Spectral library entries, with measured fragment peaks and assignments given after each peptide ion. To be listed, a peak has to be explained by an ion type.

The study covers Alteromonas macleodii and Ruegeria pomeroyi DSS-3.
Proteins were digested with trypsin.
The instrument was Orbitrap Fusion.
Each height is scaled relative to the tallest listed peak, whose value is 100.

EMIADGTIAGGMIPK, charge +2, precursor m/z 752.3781
157.133	23	internal-IA-CO
185.128	41	internal-IA
187.071	4	internal-AD
197.128	5	internal-TI-H2O
215.138	5	internal-TI
217.136	4	internal-MI-CO
226.154	14	y2-H2O
233.095	79	a2
243.079	17	b2-H2O
244.093	5	internal-ADG
244.165	100	y2
245.131	5	internal-MI
246.090	5	internal-GGM
261.090	96	b2
300.154	15	internal-IAD
317.127	12	internal-AGGM
356.162	32	b3-H2O
357.248	9	y3
374.173	10	b3
427.199	10	b4-H2O
602.332	23	y6
673.373	30	y7
700.299	4	b7-H2O
786.453	10	y8
944.518	22	y10
1059.548	37	y11
1112.568	12	y12-H2O
1130.589	43	y12
1243.667	6	y13
Conf.: 0.99

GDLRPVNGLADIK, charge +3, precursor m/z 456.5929
169.133	17	internal-PV-CO
171.112	9	internal-GL
172.071	5	internal-NG
173.055	16	b2
197.128	7	internal-PV
242.186	9	y2-H2O
260.196	100	y2
270.150	12	b5²⁺
270.192	15	internal-LR
285.155	6	internal-NGL
300.155	9	internal-LAD
311.171	5	b6-NH3²⁺
357.175	11	internal-GLAD
368.192	7	b7-NH3²⁺
375.223	16	y3
405.216	4	b8²⁺
424.227	6	b4-H2O
442.239	25	b4
446.260	54	y4
466.313	11	internal-LRPV
541.819	6	y10²⁺
559.344	7	y5
589.848	7	y11-NH3²⁺
598.361	12	y11²⁺
610.368	15	a6
616.365	25	y6
638.364	22	b6
713.382	6	y7-NH3
730.407	12	y7
752.401	6	b7
781.428	8	a8
809.425	20	b8
Conf.: 0.99

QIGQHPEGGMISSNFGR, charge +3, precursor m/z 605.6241
158.092	8	y1-NH3
175.119	47	y1
214.154	20	a2
232.140	5	y2
323.145	12	internal-GQH
341.146	5	internal-PEGG
362.181	5	y3-NH3
379.208	10	y3
386.689	5	b7-H2O²⁺
409.219	11	b4-H2O
443.711	18	b9-H2O²⁺
493.251	11	y4
546.278	20	b5-H2O
547.264	22	b5-NH3
580.283	30	y5
599.622	6	precursor-H2O³⁺
626.290	8	y12²⁺
667.314	100	y6
685.816	4	y13-H2O²⁺
780.398	28	y7
787.361	6	y15²⁺
886.414	6	b9-H2O
887.399	35	b9-NH3
1017.451	6	b10-H2O
1018.441	33	b10-NH3
1025.480	22	y10
1154.521	9	y11
1251.575	25	y12
Conf.: 0.99

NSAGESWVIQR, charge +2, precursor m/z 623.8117
159.076	7	internal-SA
159.091	10	W immonium
174.087	32	a2
175.119	30	y1
184.071	12	b2-H2O
185.055	12	b2-NH3
187.071	9	internal-GE
202.082	59	b2
216.097	5	internal-SAG
242.150	7	internal-IQ
255.108	14	b3-H2O
256.091	17	b3-NH3
258.108	4	internal-AGE
273.119	24	b3
286.151	13	y2-NH3
303.177	23	y2
313.114	5	b4-NH3
330.140	6	b4
345.139	4	internal-SAGE
399.234	7	y3-NH3
416.261	40	y3
442.161	4	b5-NH3
515.330	37	y4
701.408	36	y5
788.440	68	y6
917.483	21	y7
956.493	8	y8-H2O
974.503	100	y8
1045.541	60	y9
1132.578	4	y10
Conf.: 0.99

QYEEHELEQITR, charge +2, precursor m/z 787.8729
175.119	23	y1
239.115	3	internal-EH-CO
249.097	5	internal-EH-H2O
259.141	8	y2-NH3
264.133	15	a2
267.108	11	internal-EH
274.118	16	b2-H2O
275.100	5	b2-NH3
276.166	5	y2
292.128	9	b2
389.250	8	y3
403.161	8	b3-H2O
421.173	4	b3
513.269	20	y8²⁺
517.309	21	y4
532.207	5	b4-H2O
568.787	3	y9-H2O²⁺
646.350	25	y5
670.247	14	b5-NH3
723.846	9	y11²⁺
759.435	37	y6
778.868	53	precursor-H2O²⁺
779.365	100	precursor-NH3²⁺
799.294	14	b6-NH3
888.477	40	y7
912.379	4	b7-NH3
1025.540	30	y8
1283.621	18	y10
Conf.: 0.99

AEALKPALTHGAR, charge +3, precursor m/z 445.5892
158.092	17	y1-NH3
173.092	78	a2
175.119	79	y1
201.087	71	b2
220.622	27	y4²⁺
262.138	30	y5-H2O²⁺
271.143	19	y5²⁺
272.124	31	b3
303.178	41	y3
411.733	58	y8²⁺
440.238	39	y4
475.781	24	y9²⁺
541.284	40	y5
654.374	18	y6
822.458	100	y8
Conf.: 0.99